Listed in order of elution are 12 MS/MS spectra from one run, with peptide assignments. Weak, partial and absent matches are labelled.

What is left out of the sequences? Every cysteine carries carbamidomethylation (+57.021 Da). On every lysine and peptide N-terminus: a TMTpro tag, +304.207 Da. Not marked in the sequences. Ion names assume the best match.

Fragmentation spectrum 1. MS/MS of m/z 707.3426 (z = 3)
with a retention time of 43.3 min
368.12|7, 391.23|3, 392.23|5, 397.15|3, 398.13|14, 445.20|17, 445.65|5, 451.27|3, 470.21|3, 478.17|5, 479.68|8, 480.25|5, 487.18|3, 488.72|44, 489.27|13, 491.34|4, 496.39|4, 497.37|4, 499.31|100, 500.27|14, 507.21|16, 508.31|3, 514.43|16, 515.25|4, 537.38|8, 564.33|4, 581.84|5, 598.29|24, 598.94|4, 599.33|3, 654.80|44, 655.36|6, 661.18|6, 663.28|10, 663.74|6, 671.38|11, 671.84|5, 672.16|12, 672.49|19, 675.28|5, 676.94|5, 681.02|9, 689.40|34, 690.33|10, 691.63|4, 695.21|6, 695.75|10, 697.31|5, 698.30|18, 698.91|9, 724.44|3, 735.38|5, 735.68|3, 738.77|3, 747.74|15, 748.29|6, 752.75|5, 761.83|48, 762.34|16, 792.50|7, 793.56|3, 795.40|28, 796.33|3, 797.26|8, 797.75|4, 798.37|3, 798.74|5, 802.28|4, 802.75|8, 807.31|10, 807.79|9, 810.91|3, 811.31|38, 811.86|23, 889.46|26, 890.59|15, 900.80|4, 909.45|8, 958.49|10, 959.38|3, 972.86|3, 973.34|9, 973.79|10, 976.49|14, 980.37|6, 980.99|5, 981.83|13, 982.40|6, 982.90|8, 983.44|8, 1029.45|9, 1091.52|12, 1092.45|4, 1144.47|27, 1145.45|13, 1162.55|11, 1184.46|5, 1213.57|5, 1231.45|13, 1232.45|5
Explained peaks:
499.31: y4
598.29: y5 +V
735.38: y6 +H
792.50: y7 +G
889.46: y8 +P
445.20: y8 2+
976.49: y9 +S
488.72: y9 2+
1091.52: y10 +D
1162.55: y11 +A
581.84: y11 2+
663.28: y12 2+ +Y
698.91: y13 2+ +A
807.31: y15 2+ +GC
392.23: b1 +S
507.21: b2 +N[+0.9840]
564.33: b3 +G
724.44: b4 +C
795.40: b5 +A
1029.45: b7 +YA
1144.47: b8 +D
1231.45: b9 +S
761.83: b12 2+ +PGH
811.31: b13 2+ +V
909.45: b15 2+ +PV
973.34: b16 2+ +Q
537.38: y10-H2O 2+
654.80: y12-H2O 2+ or y12-NH3 2+
958.49: b6 or y9-H2O
500.27: y4 iso1
508.31: b2 iso1
793.56: y7 iso1
796.33: b5 iso1
890.59: y8 iso1
1092.45: y10 iso1
1145.45: b8 iso1
1232.45: b9 iso1
Call: SN[+0.9840]GCAYADSPGHVPVQR, probability 98%
Modifications: deamidation on N2
Theoretical neutral mass: 2119.0077 Da
Explained intensity: 57%
Bonds covered: 15 of 16
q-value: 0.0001
Organism: Streptomyces formicae
Observed mass: 2119.006 Da

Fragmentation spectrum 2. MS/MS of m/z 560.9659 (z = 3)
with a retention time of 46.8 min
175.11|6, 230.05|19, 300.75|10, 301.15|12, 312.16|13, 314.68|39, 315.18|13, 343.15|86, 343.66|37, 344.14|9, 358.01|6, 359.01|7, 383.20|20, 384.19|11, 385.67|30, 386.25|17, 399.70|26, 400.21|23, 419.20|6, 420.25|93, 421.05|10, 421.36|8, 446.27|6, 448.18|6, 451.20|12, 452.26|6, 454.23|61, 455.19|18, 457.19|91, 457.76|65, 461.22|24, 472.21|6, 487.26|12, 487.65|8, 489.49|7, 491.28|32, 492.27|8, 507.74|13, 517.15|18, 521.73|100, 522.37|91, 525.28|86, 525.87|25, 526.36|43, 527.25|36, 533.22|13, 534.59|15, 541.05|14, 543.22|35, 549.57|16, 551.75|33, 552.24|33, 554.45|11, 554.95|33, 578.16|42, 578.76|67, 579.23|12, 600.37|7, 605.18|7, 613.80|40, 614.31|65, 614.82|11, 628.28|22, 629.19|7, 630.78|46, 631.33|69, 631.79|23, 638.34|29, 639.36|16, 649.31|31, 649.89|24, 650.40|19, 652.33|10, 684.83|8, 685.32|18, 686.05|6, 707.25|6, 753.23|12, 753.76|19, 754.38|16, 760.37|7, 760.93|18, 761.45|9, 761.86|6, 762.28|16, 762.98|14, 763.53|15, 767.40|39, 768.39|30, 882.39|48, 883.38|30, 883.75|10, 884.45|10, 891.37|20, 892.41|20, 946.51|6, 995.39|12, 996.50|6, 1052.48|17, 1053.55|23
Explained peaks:
175.11: y1 +R
312.16: y2 +H
383.20: y3 +A
454.23: y4 +A
525.28: y5 +A
638.34: y6 +L
767.40: y7 +E
882.39: y8 +D
1052.48: y10 +GI
631.33: y12 2+ +AH
420.25: b1 +D
491.28: b2 +A
628.28: b3 +H
314.68: b3 2+
685.32: b4 +G
343.15: b4 2+
399.70: b5 2+ +I
457.19: b6 2+ +D
521.73: b7 2+ +E
578.76: b8 2+ +L
614.31: b9 2+ +A
649.31: b10 2+ +A
684.83: b11 2+ +A
448.18: b6-H2O 2+
600.37: a3
554.95: p-H2O 3+
421.05: b1 iso1
455.19: y4 iso1
492.27: b2 iso1
629.19: b3 iso1
883.38: y8 iso1
Call: DAHGIDELAAAHR as its M+1 isotope, probability 99%
Modifications: only the fixed ones
Theoretical neutral mass: 1678.8712 Da
Explained intensity: 48%
Bonds covered: 12 of 12
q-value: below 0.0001
Organism: Streptomyces formicae
Observed mass: 1679.876 Da (M+1 peak)

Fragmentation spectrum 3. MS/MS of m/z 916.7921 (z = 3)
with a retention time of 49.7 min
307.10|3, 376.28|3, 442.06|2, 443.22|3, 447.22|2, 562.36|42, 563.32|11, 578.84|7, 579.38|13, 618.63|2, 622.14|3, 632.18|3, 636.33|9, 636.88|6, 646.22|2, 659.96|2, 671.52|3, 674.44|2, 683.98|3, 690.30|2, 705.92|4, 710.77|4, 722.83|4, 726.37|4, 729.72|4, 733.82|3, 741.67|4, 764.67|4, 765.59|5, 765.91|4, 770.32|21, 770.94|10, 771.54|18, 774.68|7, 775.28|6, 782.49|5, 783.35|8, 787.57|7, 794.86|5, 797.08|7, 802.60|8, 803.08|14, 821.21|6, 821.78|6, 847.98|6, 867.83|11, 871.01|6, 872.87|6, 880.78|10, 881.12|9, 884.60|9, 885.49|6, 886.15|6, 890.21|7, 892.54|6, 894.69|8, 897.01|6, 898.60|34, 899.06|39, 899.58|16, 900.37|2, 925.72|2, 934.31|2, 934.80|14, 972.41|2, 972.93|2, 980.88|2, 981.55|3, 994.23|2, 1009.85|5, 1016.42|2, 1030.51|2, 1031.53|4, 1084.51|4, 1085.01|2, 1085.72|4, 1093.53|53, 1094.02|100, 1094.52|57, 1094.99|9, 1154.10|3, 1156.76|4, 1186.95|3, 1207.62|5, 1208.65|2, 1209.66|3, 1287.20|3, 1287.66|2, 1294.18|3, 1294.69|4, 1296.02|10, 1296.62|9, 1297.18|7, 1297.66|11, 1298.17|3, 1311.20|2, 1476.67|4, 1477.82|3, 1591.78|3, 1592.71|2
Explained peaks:
782.49: y7
636.33: y12 2+
770.94: y15 2+ +GPD
1094.02: y22 2+
376.28: b1 +A
447.22: b2 +A
562.36: b3 +D
884.60: b7
981.55: b8 +P
1207.62: b10 +PE
1476.67: b13 +GPD
1591.78: b14 +D
1287.20: b24 2+
563.32: b3 iso1
885.49: b7 iso1
1208.65: b10 iso1
1477.82: b13 iso1
1592.71: b14 iso1
Call: AADPAGPPPEGPDDTSGEPSRPGLR as its M+1 isotope, probability 99%
Modifications: only the fixed ones
Theoretical neutral mass: 2746.3483 Da
Explained intensity: 27%
Bonds covered: 10 of 24
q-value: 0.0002
Organism: Streptomyces formicae
Observed mass: 2747.354 Da (M+1 peak)

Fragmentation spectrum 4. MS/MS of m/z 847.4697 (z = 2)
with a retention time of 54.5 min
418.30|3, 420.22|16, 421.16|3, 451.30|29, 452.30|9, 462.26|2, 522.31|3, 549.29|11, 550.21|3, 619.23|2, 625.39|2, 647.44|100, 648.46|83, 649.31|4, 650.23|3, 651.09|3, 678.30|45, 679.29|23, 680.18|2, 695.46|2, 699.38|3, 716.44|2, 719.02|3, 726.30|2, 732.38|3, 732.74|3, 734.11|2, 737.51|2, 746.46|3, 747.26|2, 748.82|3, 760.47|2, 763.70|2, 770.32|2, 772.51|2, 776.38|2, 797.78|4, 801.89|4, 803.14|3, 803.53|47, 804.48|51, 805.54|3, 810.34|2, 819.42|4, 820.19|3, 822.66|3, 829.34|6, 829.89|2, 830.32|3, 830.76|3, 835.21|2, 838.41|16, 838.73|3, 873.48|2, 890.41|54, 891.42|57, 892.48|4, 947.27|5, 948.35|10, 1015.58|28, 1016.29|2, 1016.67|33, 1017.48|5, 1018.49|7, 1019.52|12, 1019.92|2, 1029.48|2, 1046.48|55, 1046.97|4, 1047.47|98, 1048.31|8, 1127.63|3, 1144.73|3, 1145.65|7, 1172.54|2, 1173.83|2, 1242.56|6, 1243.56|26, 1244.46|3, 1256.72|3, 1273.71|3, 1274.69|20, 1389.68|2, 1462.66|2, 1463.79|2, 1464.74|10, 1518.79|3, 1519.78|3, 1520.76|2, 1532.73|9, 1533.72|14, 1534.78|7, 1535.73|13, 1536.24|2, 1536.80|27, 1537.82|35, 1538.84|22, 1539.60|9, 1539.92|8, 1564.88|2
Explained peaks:
451.30: y1 +K
647.44: y3 +PV
746.46: y4 +V
803.53: y5 +G
1015.58: y7 +PD
1144.73: y8 +E
1273.71: y9 +E
420.22: b1 +D
549.29: b2 +E
678.30: b3 +E
890.41: b5 +PD
1046.48: b7 +GV
1242.56: b9 +PV
1127.63: y8-NH3
1256.72: y9-NH3
1018.49: a7
421.16: b1 iso1
452.30: y1 iso1
550.21: b2 iso1
679.29: b3 iso1
Call: DEEPDGVPVK as its M+1 isotope, probability 99%
Modifications: only the fixed ones
Theoretical neutral mass: 1691.9227 Da
Explained intensity: 38%
Bonds covered: 7 of 9
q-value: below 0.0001
Organism: Streptomyces formicae
Observed mass: 1692.925 Da (M+1 peak)

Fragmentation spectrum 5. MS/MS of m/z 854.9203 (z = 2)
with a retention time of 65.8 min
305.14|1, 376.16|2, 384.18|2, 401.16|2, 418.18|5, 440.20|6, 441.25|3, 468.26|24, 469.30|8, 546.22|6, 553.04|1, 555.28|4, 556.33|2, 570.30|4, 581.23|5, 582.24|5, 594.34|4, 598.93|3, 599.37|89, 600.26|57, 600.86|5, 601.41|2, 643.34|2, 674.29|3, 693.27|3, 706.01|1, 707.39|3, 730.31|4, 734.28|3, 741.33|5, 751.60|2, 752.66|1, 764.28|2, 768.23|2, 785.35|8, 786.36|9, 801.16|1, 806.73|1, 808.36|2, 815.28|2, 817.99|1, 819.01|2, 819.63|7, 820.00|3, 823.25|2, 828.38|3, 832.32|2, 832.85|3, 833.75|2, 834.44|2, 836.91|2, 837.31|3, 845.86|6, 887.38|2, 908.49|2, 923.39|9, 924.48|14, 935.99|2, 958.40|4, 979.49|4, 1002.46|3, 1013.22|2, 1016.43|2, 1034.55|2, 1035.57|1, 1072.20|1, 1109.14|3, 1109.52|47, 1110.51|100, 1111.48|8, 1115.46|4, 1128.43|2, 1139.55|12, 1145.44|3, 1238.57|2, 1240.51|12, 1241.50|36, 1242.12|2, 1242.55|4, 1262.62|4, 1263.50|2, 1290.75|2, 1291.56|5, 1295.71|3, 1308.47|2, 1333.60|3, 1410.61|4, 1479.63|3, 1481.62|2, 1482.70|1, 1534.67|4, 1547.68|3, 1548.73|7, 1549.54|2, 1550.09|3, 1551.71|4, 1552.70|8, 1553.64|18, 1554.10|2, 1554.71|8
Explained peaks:
401.16: y3 +PER
599.37: y5 +PT
785.35: y7 +AD
1240.51: y11
468.26: b1 +Y
923.39: b5
1109.52: b7 +AD
581.23: y5-H2O
440.20: a1
469.30: b1 iso1
Call: YPWGDADPTPER as its M+1 isotope, probability 99%
Modifications: only the fixed ones
Theoretical neutral mass: 1706.8225 Da
Explained intensity: 30%
Bonds covered: 4 of 11
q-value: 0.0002
Organism: Streptomyces formicae
Observed mass: 1707.826 Da (M+1 peak)

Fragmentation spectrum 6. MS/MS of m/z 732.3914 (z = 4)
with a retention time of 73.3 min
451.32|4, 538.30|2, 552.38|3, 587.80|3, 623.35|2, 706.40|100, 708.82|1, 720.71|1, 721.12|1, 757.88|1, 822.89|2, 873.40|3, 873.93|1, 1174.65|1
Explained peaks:
451.32: y1 +K
552.38: y2 +T
1174.65: b10
587.80: b10 2+
623.35: b11 2+ +A
Call: QALASAGLSAADVDVM[+15.9949]EAHGTGTK as its M+2 isotope, probability 60%
Observed mass: 2925.536 Da (M+2 peak)

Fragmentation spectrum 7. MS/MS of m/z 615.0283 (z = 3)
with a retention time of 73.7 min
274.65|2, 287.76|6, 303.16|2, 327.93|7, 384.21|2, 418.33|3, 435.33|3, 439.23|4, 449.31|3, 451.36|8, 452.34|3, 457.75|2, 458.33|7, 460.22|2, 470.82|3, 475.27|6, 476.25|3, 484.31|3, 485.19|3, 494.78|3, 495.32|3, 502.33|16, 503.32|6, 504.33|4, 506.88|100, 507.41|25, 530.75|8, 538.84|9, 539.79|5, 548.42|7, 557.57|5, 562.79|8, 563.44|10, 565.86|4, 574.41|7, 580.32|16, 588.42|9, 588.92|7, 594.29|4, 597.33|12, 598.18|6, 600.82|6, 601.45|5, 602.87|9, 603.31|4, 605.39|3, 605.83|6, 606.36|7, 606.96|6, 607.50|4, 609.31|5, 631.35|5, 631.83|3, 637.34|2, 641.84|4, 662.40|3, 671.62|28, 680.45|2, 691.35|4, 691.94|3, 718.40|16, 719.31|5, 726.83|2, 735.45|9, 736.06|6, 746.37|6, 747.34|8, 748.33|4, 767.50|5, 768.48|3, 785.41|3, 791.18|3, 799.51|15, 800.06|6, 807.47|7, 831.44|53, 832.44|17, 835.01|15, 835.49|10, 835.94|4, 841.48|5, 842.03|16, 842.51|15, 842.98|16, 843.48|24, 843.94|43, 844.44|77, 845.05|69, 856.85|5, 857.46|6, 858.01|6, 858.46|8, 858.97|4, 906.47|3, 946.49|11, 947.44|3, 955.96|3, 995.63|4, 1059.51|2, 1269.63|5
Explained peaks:
502.33: y4
631.35: y5 +E
718.40: y6 +S
831.44: y7 +I
946.49: y8 +D
1059.51: y9 +L
1269.63: y11 +PL
418.33: b1 +L
574.41: b2 +R
506.88: b6 2+
563.44: b7 2+ +I
735.45: b10 2+ +SEQ
799.51: b11 2+ +Q
835.01: b12 2+ +A
484.31: y4-H2O
671.62: b9 2+ or b3
503.32: y4 iso1
719.31: y6 iso1
832.44: y7 iso1
947.44: y8 iso1
Call: LRPLLDISEQQAR, probability 99%
Modifications: only the fixed ones
Theoretical neutral mass: 1842.0648 Da
Explained intensity: 34%
Bonds covered: 11 of 12
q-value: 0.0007
Organism: Streptomyces formicae
Observed mass: 1842.063 Da

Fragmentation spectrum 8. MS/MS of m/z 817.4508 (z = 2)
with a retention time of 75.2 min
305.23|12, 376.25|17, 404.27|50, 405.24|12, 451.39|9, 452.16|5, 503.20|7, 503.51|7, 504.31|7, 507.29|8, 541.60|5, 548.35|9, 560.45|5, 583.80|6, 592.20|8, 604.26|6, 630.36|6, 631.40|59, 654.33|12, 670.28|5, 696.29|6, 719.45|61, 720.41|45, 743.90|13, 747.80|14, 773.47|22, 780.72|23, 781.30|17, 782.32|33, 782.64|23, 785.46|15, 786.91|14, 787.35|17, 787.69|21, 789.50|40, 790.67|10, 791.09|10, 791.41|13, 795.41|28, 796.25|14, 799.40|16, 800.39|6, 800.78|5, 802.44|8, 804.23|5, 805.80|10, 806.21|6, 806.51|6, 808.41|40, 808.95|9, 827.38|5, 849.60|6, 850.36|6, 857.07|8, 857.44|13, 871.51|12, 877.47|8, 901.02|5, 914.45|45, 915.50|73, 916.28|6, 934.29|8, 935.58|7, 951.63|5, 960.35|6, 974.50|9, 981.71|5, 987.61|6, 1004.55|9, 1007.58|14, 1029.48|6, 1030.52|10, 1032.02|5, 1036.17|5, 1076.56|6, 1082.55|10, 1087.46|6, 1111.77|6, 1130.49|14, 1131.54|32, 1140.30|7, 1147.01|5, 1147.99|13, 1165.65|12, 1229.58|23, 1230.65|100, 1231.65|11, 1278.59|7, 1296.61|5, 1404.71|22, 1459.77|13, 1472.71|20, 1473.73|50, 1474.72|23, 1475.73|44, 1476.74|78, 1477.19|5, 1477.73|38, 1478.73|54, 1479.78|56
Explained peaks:
451.39: y3 +LYR
827.38: y7
914.45: y8 +S
1029.48: y9 +D
1130.49: y10 +T
1229.58: y11 +V
404.27: b1 +V
503.20: b2 +V
604.26: b3 +T
719.45: b4 +D
806.51: b5 +S
877.47: b6 +A
376.25: a1
808.41: p-H2O 2+
405.24: b1 iso1
Call: VVTDSAGFTLYR as its M+1 isotope, probability 90%
Modifications: only the fixed ones
Theoretical neutral mass: 1631.8844 Da
Explained intensity: 18%
Bonds covered: 7 of 11
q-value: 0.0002
Organism: Streptomyces formicae
Observed mass: 1632.887 Da (M+1 peak)

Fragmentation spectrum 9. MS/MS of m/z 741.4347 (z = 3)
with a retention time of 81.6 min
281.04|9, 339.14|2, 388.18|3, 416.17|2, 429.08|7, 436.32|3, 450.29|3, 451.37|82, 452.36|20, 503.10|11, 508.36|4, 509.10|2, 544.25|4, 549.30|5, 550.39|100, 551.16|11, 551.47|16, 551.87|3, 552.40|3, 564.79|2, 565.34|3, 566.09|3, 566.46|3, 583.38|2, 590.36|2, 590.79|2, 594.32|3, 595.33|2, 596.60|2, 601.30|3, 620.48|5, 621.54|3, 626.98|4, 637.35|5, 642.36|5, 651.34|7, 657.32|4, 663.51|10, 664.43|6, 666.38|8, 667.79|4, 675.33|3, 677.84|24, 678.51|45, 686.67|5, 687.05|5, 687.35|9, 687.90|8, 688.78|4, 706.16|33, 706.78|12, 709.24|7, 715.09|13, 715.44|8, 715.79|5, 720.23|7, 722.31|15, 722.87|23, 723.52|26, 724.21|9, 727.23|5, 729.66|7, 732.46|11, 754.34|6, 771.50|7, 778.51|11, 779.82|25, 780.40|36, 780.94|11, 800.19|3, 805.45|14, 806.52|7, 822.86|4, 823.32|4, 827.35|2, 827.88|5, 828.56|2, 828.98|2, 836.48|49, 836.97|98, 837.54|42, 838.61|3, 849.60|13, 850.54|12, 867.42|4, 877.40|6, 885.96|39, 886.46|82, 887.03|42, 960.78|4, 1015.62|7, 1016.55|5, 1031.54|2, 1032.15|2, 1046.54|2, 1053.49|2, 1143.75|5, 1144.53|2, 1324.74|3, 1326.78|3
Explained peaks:
451.37: y1 +K
550.39: y2 +V
663.51: y3 +I
778.51: y4 +D
849.60: y5 +A
436.32: b1 +M
620.48: b3 +AL
805.45: b5 +NA
1015.62: b7 +PI
1143.75: b8 +Q
687.35: b11 2+ +GTA
722.87: b12 2+ +A
780.40: b13 2+ +D
836.48: b14 2+ +I
886.46: b15 2+ +V
677.84: b11-H2O 2+
452.36: y1 iso1
806.52: b5 iso1
1016.55: b7 iso1
Call: MALNAPIQGTAADIVK as its M+1 isotope, probability 99%
Modifications: only the fixed ones
Theoretical neutral mass: 2220.2797 Da
Explained intensity: 41%
Bonds covered: 10 of 15
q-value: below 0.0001
Organism: Streptomyces formicae
Observed mass: 2221.282 Da (M+1 peak)

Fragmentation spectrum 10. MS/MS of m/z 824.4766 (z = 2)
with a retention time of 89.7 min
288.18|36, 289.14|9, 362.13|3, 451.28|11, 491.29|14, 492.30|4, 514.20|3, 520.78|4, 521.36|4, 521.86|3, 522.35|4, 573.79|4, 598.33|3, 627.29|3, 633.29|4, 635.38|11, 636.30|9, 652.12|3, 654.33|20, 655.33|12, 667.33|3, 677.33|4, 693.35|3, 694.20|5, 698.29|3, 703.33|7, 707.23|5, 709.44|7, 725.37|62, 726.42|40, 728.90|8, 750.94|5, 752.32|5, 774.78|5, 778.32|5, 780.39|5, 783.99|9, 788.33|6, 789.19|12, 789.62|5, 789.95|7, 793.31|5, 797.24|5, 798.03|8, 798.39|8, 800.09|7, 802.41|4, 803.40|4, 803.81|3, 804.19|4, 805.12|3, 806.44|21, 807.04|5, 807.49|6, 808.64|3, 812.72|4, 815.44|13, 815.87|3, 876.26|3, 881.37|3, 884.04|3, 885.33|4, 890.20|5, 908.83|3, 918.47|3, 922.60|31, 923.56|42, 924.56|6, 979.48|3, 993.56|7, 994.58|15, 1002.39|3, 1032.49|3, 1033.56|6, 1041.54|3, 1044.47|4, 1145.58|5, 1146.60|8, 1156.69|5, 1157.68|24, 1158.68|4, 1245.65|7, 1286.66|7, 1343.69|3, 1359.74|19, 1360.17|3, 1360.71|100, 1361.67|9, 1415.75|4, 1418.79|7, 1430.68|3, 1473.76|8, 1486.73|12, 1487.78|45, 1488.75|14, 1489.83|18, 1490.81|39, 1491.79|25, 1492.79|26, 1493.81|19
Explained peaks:
288.18: y2 +LR
922.60: y8
993.56: y9 +A
1156.69: y10 +Y
362.13: b1 +G
491.29: b2 +E
654.33: b3 +Y
725.37: b4 +A
1032.49: b7 +PPL
1145.58: b8 +L
1359.74: b10 +VD
598.33: y5-NH3
492.30: b2 iso1
Call: GEYAPPLLVDLR as its M+1 isotope, probability 99%
Modifications: only the fixed ones
Theoretical neutral mass: 1645.9364 Da
Explained intensity: 20%
Bonds covered: 7 of 11
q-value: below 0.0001
Organism: Streptomyces formicae
Observed mass: 1646.939 Da (M+1 peak)

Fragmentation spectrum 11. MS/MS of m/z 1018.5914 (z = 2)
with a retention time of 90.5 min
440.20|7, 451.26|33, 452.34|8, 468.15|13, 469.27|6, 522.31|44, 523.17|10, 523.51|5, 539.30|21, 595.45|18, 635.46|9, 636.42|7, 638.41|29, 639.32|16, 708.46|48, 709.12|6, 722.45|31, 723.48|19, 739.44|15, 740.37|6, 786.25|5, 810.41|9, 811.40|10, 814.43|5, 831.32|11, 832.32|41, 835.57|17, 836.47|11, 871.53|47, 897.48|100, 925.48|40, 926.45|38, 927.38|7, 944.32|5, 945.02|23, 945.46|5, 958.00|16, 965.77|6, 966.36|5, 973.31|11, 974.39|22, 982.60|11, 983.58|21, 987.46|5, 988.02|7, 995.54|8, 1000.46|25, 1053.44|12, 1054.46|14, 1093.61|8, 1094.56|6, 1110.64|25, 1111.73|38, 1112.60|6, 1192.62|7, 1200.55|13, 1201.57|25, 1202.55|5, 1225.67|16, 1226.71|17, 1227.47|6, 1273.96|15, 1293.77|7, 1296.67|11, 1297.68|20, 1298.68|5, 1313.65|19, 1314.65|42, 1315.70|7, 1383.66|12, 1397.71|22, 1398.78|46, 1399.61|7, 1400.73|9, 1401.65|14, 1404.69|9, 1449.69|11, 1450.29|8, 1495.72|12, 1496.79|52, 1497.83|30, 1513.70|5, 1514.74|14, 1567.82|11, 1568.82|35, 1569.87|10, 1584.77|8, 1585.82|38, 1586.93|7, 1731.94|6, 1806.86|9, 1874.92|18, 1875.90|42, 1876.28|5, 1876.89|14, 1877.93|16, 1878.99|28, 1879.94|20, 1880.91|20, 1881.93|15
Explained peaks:
451.26: y1 +K
522.31: y2 +A
635.46: y3 +I
722.45: y4 +S
835.57: y5 +L
982.60: y6 +F
1110.64: y7 +Q
1225.67: y8 +D
1296.67: y9 +A
1397.71: y10 +T
1496.79: y11 +V
1567.82: y12 +A
468.15: b1 +Y
539.30: b2 +A
638.41: b3 +V
739.44: b4 +T
810.41: b5 +A
925.48: b6 +D
1053.44: b7 +Q
1200.55: b8 +F
1313.65: b9 +L
1400.73: b10 +S
1513.70: b11 +I
1584.77: b12 +A
1093.61: y7-NH3
1383.66: b10-NH3
1495.72: b11-H2O
440.20: a1
452.34: y1 iso1
523.17: y2 iso1
639.32: b3 iso1
723.48: y4 iso1
740.37: b4 iso1
836.47: y5 iso1
1094.56: y7-NH3 iso1
1497.83: y11 iso1
Call: YAVTADQFLSIAK as its M+1 isotope, probability 85%; or YAVTADQ[+0.9840]FLSIAK, probability 10%
Deamidation and a 13C precursor both add about 1 Da.
Modifications: only the fixed ones
Theoretical neutral mass: 2034.1647 Da
Explained intensity: 35%
Bonds covered: 12 of 12
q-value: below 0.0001
Organism: Streptomyces formicae
Observed mass: 2035.168 Da (M+1 peak)

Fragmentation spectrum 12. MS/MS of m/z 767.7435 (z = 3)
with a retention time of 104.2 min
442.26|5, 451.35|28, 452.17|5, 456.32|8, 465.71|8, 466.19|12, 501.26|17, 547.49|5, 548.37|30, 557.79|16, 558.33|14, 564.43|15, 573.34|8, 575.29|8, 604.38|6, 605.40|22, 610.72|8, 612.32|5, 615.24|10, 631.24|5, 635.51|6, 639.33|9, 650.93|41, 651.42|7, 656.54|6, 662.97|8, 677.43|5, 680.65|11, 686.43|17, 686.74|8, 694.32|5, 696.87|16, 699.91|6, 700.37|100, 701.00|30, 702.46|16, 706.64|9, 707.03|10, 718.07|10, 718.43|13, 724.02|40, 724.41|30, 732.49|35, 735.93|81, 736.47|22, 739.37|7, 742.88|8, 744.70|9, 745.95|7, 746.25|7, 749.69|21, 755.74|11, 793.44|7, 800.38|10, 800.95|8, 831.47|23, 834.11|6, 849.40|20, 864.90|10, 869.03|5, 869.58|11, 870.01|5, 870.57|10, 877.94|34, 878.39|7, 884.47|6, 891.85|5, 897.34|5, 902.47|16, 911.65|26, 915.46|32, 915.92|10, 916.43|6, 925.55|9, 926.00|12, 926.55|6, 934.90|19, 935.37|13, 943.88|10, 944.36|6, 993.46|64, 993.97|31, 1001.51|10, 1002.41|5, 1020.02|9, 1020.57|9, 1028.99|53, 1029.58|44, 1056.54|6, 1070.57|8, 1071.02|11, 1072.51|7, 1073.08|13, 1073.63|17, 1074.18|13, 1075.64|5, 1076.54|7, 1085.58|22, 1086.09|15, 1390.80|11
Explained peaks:
573.34: y6
702.46: y7 +E
831.47: y8 +E
902.47: y9 +A
1072.51: y11 +AV
558.33: b3 +GPV
615.24: b10 2+
650.93: b11 2+ +A
700.37: b12 2+ +V
735.93: b13 2+ +A
800.38: b14 2+ +E
864.90: b15 2+ +E
915.46: b16 2+ +T
943.88: b17 2+ +G
993.46: b18 2+ +V
1028.99: b19 2+ +A
1085.58: b20 2+ +L
884.47: y9-H2O
1001.51: y10 or b8
Call: GPVEDGAALDAVAEETGVALL, probability 90%
Modifications: only the fixed ones
Theoretical neutral mass: 2300.2072 Da
Explained intensity: 35%
Bonds covered: 12 of 20
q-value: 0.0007
Organism: Streptomyces formicae
Observed mass: 2300.209 Da

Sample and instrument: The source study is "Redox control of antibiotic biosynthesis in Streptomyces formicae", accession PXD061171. Organism(s): Streptomyces formicae. Experimental condition: material: whole-cell biomass; medium: SFM agar; time: 5 days growth. The protease here was trypsin. Data were collected with CID fragmentation on Orbitrap Eclipse. Fragment tolerance: 0.5 m/z.